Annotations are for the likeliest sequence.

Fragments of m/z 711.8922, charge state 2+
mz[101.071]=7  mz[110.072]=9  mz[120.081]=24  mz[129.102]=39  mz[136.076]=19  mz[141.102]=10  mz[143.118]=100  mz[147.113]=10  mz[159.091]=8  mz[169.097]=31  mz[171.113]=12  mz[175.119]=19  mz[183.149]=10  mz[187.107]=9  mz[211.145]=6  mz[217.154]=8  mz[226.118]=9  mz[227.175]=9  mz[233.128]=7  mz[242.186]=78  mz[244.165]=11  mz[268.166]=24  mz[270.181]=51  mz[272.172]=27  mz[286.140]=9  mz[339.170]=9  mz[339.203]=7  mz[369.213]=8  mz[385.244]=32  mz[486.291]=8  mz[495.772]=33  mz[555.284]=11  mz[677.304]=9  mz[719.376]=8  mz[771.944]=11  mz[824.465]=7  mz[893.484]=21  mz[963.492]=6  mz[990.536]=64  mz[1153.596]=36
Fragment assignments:
175.119	y1
272.172	y2
555.284	y5
893.484	y8
990.536	y9
495.772	y9^2+
1153.596	y10
171.113	b1
270.181	b2
143.118	a1
242.186	a2
183.149	internal LP-28
211.145	internal LP
226.118	internal PQ
268.166	internal LPG
339.203	internal PQL
101.071	Imm-Q
136.076	Imm-Y
Assignment: [Carbamidomethyl]-IVYPPQLPGEPR, probability 75%
Measured neutral mass: 1421.770 Da

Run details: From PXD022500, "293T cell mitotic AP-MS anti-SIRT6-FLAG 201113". Material from Homo sapiens was analysed. Experimental condition: strain: HEK293T; material: cells; treatment: paclitaxel (mitotic arrest); time: mitosis; medium: DMEM with 10% fetal bovine serum; extract: anti-FLAG immunoprecipitation, in-gel digest. Cleavage enzyme: trypsin. Fragmentation was carried out by HCD, with Q Exactive HF as the instrument.